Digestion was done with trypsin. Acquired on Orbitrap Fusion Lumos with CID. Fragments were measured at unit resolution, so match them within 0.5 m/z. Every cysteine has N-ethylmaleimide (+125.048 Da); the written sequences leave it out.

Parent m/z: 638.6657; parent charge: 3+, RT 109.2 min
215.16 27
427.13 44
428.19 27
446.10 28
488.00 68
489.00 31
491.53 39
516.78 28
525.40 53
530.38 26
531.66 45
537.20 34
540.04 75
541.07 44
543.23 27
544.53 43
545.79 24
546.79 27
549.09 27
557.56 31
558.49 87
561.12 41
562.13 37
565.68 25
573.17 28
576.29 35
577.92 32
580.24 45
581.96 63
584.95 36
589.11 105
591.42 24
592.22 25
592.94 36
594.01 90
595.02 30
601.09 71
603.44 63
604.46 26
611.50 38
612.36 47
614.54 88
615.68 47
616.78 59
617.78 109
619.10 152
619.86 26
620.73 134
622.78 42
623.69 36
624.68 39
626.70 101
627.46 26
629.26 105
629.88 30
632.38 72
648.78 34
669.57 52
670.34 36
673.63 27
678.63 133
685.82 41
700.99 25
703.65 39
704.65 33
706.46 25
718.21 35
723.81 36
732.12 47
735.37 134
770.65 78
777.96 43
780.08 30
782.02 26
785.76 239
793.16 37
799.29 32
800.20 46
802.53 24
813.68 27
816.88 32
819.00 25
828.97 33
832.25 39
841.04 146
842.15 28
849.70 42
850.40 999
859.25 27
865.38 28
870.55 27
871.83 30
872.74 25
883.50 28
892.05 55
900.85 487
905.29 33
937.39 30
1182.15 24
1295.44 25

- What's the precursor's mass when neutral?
  Evaluating 3 × (m/z − 1.00728) gives 1912.975 Da.

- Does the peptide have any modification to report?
  No reportable modification.

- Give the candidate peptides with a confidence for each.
  ITETLQMDHLIMEALR
Reliability: almost certain

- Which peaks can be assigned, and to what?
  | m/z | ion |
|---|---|
| 614.54 | y10^2 |
| 619.10 | y5 |
| 678.63 | y11^2 |
| 735.37 | y12^2 |
| 785.76 | y13^2 |
| 850.40 | y14^2 |
| 900.85 | y15^2 |
| 1295.44 | b11 |

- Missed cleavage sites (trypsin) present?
  There are none.

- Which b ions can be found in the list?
  b11.